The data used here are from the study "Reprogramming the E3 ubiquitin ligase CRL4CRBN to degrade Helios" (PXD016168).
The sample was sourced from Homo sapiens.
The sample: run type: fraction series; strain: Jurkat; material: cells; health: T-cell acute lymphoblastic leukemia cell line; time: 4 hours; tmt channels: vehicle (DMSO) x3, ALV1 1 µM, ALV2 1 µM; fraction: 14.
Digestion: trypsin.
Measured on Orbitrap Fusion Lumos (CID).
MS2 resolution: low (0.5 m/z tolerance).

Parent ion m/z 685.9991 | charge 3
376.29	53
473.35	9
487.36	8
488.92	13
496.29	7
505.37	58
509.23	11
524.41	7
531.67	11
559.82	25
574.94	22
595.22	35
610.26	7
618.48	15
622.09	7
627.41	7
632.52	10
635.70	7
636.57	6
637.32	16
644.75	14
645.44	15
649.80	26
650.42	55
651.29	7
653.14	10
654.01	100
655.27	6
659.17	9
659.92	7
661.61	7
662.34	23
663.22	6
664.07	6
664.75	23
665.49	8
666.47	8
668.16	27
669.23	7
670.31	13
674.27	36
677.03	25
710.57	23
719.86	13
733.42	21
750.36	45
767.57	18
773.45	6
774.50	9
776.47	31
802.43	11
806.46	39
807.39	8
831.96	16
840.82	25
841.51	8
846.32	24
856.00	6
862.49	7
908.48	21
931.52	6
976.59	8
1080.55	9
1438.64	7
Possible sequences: {"C[+57.0215]GGAYQIGTTANEDLEK[+229.1629]": "99%"}
Chemical formula: C83[13C]4H139N22[15N]O32S; Monoisotopic mass: 2054.9782 Da; Precursor mass error: -1.3 ppm; Bond coverage: 13 of 16; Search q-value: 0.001; Organism: Homo sapiens; Measured neutral mass: 2054.975 Da
Peak identities:
- y1, 376.29
- y2-H2O, 487.36
- y6^2, 488.92
- b10-H2O^2, 496.29
- y2, 505.37
- b5, 509.23
- y7^2, 524.41
- y8^2, 574.94
- y3, 618.48
- b6, 637.32
- y10^2, 654.01
- b13^2, 662.34
- y11^2, 710.57
- b14^2, 719.86
- y4, 733.42
- b7, 750.36
- b15-H2O^2, 767.57
- y12^2, 774.50
- b15^2, 776.47
- b8, 807.39
- b16-H2O^2, 831.96
- b16^2, 840.82
- y13^2, 856.00
- y5, 862.49
- b9, 908.48
- y6, 976.59
- b11, 1080.55
- b14, 1438.64